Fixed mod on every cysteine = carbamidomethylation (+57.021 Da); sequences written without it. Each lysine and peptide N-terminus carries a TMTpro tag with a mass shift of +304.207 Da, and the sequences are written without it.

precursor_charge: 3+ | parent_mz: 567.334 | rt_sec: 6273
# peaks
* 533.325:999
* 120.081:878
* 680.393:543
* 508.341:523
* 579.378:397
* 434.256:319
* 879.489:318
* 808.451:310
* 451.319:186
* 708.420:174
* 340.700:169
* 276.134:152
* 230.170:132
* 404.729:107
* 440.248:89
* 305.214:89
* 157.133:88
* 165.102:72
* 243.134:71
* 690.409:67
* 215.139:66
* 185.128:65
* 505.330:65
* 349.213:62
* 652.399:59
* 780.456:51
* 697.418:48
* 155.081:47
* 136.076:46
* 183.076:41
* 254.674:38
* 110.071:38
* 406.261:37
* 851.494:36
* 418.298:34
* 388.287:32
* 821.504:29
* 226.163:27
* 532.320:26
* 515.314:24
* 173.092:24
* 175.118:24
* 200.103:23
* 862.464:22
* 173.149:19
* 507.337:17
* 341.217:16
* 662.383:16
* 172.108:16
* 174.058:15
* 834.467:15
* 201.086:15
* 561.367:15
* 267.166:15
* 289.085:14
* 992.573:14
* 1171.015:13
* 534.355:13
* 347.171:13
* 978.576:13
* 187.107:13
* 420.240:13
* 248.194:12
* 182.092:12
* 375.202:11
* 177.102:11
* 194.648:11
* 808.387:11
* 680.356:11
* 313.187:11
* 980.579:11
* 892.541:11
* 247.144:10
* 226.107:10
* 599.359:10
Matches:
1) EVFQALEAGK [high, 99%]
PTMs: only the fixed ones | Elemental formula: C65[13C]14H128N14[15N]4O22 | Calculated monoisotopic mass: 1698.9802 Da | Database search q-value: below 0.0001 | Organism: Homo sapiens | Observed mass: 1698.980 Da
What each peak is: 533.325 = b2, 120.081 = imm. F, 680.393 = b3, 508.341 = y2, 579.378 = y3, 434.256 = b1, 879.489 = b5, 808.451 = b4, 451.319 = y1, 708.420 = y4, 276.134 = FQ internal, 305.214 = intact tag, 157.133 = AL-CO internal, 243.134 = LE internal, 690.409 = y4-H2O, 215.139 = LE-CO internal, 185.128 = AL internal, 505.330 = a2, 652.399 = a3, 780.456 = a4, 183.076 = EA-H2O internal, 254.674 = y2++, 406.261 = a1, 851.494 = a5, 821.504 = y5, 226.163 = y1++, 515.314 = b2-H2O, 173.092 = EA-CO internal, 200.103 = QA internal, 862.464 = b5-NH3, 662.383 = b3-H2O, 172.108 = QA-CO internal, 201.086 = EA internal, 561.367 = y3-H2O, 992.573 = b6, 347.171 = FQA internal, 375.202 = VFQ internal, 313.187 = QAL internal, 892.541 = y6, 247.144 = VF internal

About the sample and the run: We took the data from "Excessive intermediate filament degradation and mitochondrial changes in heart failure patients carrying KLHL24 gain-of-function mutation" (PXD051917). Organism(s): Homo sapiens. Protease used: trypsin. The peptide ions were fragmented by HCD; the mass spectrometer was Orbitrap Exploris 480.